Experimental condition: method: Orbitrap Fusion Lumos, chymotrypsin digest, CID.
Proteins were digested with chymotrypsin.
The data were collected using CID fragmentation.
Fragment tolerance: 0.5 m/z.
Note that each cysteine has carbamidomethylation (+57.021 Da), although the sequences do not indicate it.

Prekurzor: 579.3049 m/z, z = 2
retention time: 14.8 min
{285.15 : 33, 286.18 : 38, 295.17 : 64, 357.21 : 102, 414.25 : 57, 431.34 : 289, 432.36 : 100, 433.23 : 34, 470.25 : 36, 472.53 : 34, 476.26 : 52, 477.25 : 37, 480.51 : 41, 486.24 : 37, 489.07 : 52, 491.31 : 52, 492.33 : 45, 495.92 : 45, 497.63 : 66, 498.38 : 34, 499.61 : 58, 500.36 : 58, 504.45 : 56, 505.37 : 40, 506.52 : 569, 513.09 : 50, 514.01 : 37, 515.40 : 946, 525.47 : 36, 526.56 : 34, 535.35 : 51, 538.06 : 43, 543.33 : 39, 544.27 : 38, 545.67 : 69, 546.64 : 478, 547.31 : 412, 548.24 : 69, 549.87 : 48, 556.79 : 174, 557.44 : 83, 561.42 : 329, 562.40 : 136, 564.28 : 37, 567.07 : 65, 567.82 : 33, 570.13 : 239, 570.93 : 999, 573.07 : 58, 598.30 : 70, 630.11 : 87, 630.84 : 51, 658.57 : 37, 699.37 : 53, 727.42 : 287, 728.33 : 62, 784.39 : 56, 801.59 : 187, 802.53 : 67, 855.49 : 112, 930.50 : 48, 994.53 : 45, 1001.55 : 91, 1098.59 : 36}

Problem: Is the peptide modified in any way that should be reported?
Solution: No.

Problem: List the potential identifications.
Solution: RAELQEGARQ
P(correct): 99%

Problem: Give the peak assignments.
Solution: 431.34 (y4+), 801.59 (y7+), 930.50 (y8+), 1001.55 (y9+), 357.21 (b3+), 470.25 (b4+), 598.30 (b5+), 727.42 (b6+), 855.49 (b8+), 506.52 (b9++), 286.18 (y2-NH3+), 414.25 (y4-NH3+), 543.33 (y5-NH3+), 994.53 (b9-NH3+), 570.13 (p-H2O++), 432.36 (y4+ 13C), 728.33 (b6+ 13C), 802.53 (y7+ 13C)